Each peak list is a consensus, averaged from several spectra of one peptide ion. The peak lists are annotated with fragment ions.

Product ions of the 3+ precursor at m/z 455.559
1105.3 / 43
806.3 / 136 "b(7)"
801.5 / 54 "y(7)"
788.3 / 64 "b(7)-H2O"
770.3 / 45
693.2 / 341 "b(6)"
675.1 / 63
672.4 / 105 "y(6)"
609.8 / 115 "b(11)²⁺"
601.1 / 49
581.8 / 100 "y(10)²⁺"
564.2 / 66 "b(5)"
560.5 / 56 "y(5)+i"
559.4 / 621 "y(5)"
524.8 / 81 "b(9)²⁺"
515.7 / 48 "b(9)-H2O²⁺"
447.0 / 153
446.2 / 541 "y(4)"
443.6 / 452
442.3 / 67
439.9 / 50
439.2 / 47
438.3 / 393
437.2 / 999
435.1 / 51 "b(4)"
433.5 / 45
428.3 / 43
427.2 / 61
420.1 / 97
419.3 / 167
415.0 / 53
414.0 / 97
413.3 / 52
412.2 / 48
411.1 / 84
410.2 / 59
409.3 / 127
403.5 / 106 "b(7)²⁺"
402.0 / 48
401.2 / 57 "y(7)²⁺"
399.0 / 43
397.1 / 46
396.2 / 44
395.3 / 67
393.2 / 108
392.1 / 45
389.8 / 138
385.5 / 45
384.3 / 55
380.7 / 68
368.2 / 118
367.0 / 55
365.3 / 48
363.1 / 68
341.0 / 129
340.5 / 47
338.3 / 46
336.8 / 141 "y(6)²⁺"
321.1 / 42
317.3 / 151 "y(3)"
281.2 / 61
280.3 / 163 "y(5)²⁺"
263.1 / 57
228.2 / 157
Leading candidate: DSTMEEILEGLK [99%]
Modified residues: none | Calculated mass: 1363.6541 Da | From protein: Serine protease inhibitor A3L (Serpina3l, P05544) | Location: 89-100 | Taxon: Rattus norvegicus | Stretches of unproven order: D1-S2, T3-M4, G10-L11

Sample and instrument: Sample source (organism): Rattus norvegicus. The fragmentation method was CID. Expect fragment mass errors of up to 0.5 m/z.